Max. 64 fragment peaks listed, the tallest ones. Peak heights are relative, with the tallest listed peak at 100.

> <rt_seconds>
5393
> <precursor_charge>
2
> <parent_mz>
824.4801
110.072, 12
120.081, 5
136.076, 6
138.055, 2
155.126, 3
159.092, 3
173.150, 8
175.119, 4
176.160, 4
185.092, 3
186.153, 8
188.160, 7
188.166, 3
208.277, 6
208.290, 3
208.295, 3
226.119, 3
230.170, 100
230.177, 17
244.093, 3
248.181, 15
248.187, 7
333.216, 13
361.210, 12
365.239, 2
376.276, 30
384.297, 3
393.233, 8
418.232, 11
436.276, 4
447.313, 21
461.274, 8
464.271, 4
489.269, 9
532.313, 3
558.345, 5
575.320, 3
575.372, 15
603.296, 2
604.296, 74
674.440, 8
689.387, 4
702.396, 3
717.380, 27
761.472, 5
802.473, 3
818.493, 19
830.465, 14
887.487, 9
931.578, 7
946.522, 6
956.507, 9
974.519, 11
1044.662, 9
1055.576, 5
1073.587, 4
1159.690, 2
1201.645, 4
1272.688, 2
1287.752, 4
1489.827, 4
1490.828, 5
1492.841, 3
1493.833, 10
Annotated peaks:
376.28 y1+
447.31 y2+
575.37 y3+
674.44 y4+
761.47 y5+
818.49 y6+
931.58 y7+
1044.66 y8+
1159.69 y9+
1287.75 y11+
361.21 b1+
418.23 b2+
489.27 b3+
604.30 b4+
717.38 b5+
830.47 b6+
887.49 b7+
974.52 b8+
1073.59 b9+
1201.65 b10+
1272.69 b11+
558.35 y3-NH3+
956.51 b8-H2O+
1055.58 b9-H2O+
333.22 a1+
461.27 a3+
689.39 a5+
802.47 a6+
946.52 a8+
244.09 internal GAD
230.17 whole tag
Sequences that fit:
1. (tmt)-MGADLLGSVQAK(tmt) [very high]
Theoretical neutral mass: 1646.9431 Da | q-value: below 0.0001

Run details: Sample origin: Homo sapiens. The sample: run type: fraction series; material: cells; fraction: 6. Digest: trypsin. Spectra from Q Exactive HF, fragmentation method HCD.